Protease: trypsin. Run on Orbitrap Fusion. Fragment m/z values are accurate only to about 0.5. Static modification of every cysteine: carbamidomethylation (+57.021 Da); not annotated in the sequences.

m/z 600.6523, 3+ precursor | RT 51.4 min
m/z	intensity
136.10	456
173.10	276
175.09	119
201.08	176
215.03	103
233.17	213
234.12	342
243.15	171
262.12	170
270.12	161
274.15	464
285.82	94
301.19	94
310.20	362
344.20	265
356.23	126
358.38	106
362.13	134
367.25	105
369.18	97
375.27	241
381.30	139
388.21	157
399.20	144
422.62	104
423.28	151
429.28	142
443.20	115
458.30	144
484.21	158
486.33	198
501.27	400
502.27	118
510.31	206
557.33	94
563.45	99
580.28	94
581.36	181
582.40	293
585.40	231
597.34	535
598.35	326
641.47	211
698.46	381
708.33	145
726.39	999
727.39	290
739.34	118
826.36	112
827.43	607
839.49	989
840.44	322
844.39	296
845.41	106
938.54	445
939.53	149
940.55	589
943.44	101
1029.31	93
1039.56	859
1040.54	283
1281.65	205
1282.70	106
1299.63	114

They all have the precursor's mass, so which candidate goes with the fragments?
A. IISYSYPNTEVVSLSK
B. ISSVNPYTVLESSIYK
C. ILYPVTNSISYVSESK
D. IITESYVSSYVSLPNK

Answer: B
Count the b and y ions that match: 6 for A, 13 for B, 4 for C and 2 for D.

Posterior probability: 99%
Labelled peaks: imm(Y) = 136.10, a2 = 173.10, b2 = 201.08, b3-H2O = 270.12, y2 = 310.20, b4-H2O = 369.18, y3 = 423.28, b5-NH3 = 484.21, b5 = 501.27, b5 isotope = 502.27, y4 = 510.31, b6-H2O or y5-NH3 = 580.28, b6-NH3 = 581.36, y5 = 597.34, y11-H2O++ = 641.47, y12-H2O++ = 698.46, y6-H2O = 708.33, y6 = 726.39, y6 isotope = 727.39, b15++ = 827.43, y7 = 839.49, y7 isotope = 840.44, b8-H2O or y15++ = 844.39, y8 = 938.54, y8 isotope = 939.53, y9 = 1039.56, y9 isotope = 1040.54, y11-H2O = 1281.65, y11-H2O isotope = 1282.70, y11 = 1299.63